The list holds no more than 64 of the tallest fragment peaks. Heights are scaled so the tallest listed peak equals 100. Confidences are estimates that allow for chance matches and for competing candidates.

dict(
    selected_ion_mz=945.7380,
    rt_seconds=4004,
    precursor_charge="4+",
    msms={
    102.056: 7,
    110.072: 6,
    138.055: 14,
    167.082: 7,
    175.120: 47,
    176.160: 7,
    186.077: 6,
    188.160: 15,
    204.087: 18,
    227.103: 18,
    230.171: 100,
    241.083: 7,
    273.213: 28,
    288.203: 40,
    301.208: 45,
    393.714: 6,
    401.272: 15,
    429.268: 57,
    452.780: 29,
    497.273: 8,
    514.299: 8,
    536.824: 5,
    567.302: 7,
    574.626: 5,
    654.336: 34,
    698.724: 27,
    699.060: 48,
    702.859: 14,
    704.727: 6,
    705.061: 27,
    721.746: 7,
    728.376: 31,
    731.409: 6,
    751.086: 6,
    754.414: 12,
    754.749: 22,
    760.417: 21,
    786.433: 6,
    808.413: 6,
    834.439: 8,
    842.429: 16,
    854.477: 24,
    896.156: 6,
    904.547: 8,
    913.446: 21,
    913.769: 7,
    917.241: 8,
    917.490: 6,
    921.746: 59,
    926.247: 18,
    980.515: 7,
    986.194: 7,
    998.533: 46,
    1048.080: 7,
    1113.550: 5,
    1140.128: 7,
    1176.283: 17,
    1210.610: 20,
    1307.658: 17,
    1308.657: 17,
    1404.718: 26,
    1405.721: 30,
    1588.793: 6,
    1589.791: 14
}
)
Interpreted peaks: 175.120 [y1+ +R], 288.203 [y2+ +I], 514.299 [y4+ +PE], 854.477 [y8+], 998.533 [y10+ +GS], 1113.550 [y11+ +D], 1210.610 [y12+ +P], 1307.658 [y13+ +P], 654.336 [y13++], 1404.718 [y14+ +P], 702.859 [y14++], 1588.793 [y16+ +PS], 301.208 [b1+ +(+229.16)-A], 429.268 [b2+ +Q], 728.376 [b5+ +PSD], 842.429 [b6+ +N], 913.446 [b7+ +A], 834.439 [b12++], 497.273 [y4-NH3+], 980.515 [y10-H2O+], 273.213 [a1+], 401.272 [a2+], 227.103 [internal-PE], 102.056 [Imm-E], 230.171 [tag ion], 1308.657 [y13+ 13C], 1405.721 [y14+ 13C]
Candidates, best first:
- (+229.16)-AQPSDNAPEK(+229.16)GNK(+229.16)S(+79.97)PSPPPDGSPAATPEIR (confidence 0.85)
- (+229.16)-AQPSDNAPEK(+229.16)GNK(+229.16)SPS(+79.97)PPPDGSPAATPEIR (confidence 0.15)
The site of the modification is ambiguous.
Mods: a TMT 6/10/11-plex tag on the N-terminus, a TMT 6/10/11-plex tag on K10, a TMT 6/10/11-plex tag on K13 and phosphorylation on S14
Molecular formula: C151[13C]12H263N41[15N]3O56P
Matched intensity: 59%
Bonds covered: 16 of 29
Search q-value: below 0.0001
Order taken from the database: P3-D5, P8-N12, K13-S14, P15-S16, G21-S22, P23-T26, P27-E28

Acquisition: The sample is from Mus musculus. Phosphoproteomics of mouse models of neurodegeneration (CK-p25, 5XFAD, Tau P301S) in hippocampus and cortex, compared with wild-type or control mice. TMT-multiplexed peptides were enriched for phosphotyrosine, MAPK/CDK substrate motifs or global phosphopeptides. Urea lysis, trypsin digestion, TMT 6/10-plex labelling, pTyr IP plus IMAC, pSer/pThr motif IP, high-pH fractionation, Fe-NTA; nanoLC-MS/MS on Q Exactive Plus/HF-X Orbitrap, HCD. Experimental condition: method: TMT labelled, phosphopeptide enrichment, LC-MS/MS. Digestion of the proteins employed trypsin. The spectra were recorded with HCD fragmentation.